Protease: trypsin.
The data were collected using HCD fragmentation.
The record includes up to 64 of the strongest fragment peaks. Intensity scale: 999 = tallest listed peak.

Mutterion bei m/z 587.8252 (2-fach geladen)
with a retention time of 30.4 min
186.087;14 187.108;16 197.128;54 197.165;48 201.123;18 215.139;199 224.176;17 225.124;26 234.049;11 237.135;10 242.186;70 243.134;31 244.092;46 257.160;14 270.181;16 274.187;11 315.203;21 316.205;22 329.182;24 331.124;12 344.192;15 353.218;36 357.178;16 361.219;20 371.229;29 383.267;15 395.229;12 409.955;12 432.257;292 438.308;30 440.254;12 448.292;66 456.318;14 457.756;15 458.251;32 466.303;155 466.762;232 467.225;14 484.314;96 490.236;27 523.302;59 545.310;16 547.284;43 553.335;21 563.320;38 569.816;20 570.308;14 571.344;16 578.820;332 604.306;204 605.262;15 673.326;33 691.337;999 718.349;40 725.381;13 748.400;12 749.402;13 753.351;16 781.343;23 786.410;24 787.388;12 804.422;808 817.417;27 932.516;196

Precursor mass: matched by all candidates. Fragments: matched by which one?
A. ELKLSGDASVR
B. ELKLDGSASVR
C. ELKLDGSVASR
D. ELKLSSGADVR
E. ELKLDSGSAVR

A - ELKLSGDASVR. Matching b and y ions: 14 for A, 11 for B, 9 for C, 11 for D and 10 for E.

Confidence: 99%
Matched peaks:
- 187.108: SV internal
- 201.123: LS internal
- 215.139: a2
- 225.124: b2-H2O
- 242.186: LK internal
- 243.134: b2
- 244.092: GDA internal
- 257.160: y2-NH3
- 274.187: y2
- 331.124: SGDA internal
- 344.192: y3-NH3
- 353.218: b3-H2O
- 361.219: y3
- 371.229: b3
- 432.257: y4
- 456.318: a4
- 457.756: y9-H2O++
- 458.251: y9-NH3++
- 466.303: b4-H2O
- 466.762: y9++
- 484.314: b4
- 523.302: y10++
- 547.284: y5
- 553.335: b5-H2O
- 571.344: b5
- 578.820: precursor-H2O++
- 604.306: y6
- 673.326: y7-H2O
- 691.337: y7
- 725.381: b7-H2O
- 786.410: y8-H2O
- 787.388: y8-NH3
- 804.422: y8
- 932.516: y9